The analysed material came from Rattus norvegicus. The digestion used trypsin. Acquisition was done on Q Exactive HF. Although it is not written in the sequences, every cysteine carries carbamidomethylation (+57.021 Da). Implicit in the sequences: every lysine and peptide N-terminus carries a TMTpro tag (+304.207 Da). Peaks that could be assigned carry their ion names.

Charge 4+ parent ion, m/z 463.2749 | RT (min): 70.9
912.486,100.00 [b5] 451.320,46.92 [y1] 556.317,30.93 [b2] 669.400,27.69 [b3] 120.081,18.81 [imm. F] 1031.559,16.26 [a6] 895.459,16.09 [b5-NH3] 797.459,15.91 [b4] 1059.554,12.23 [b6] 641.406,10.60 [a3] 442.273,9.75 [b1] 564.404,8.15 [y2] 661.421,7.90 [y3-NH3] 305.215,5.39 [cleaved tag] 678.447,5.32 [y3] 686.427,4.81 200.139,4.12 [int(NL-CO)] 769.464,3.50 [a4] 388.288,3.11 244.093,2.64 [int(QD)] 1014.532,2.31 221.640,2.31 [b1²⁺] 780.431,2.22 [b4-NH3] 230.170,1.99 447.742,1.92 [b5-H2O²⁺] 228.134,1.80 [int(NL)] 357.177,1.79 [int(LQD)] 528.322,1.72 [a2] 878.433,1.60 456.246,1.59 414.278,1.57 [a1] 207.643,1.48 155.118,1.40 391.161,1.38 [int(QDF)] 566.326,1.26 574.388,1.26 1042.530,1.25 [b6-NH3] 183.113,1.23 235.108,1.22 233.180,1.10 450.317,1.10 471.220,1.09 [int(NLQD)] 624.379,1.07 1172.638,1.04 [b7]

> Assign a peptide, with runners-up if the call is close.
1) HNLQDFINIK	99%

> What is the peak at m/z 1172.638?
For m/z 1172.638, the assignment is b7: the first 7 residues (HNLQDFI), charge 1+.

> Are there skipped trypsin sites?
Missed sites: 0.

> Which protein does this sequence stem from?
Microtubule-associated protein 1B (Map1b, P15205), residues 204 to 213.